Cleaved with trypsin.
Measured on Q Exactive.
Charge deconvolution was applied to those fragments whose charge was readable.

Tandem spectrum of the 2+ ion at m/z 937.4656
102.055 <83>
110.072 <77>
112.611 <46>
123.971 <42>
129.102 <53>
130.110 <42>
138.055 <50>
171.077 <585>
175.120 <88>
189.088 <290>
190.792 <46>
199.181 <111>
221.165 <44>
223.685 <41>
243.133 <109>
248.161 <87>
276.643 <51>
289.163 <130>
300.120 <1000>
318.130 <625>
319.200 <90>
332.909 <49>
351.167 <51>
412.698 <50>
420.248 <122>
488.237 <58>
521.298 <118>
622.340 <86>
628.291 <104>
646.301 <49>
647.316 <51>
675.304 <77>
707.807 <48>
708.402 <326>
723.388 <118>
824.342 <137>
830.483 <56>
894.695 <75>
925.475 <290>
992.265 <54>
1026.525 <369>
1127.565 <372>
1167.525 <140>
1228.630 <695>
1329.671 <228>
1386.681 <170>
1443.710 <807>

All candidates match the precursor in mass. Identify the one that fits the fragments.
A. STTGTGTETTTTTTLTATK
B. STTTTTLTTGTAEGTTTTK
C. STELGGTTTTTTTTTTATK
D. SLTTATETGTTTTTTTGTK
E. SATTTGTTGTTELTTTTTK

Select C (STELGGTTTTTTTTTTATK). Count the b and y ions that match: 4 for A, 2 for B, 17 for C, 1 for D and 1 for E.

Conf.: 0.99
Peak identities:
y_2 +TK	248.161
y_3 +A	319.200
y_4 +T	420.248
y_5 +T	521.298
y_6 +T	622.340
y_7 +T	723.388
y_9 +TT	925.475
y_10 +T	1026.525
y_11 +T	1127.565
y_12 +T	1228.630
y_13 +T	1329.671
y_14 +G	1386.681
y_15 +G	1443.710
b_2 +ST	189.088
b_3 +E	318.130
b_5 +LG	488.237
b_7 +GT	646.301
y_1-H2O	129.102
b_2-H2O	171.077
b_3-H2O	300.120
b_7-H2O	628.291
internal EL	243.133
imm(E)	102.055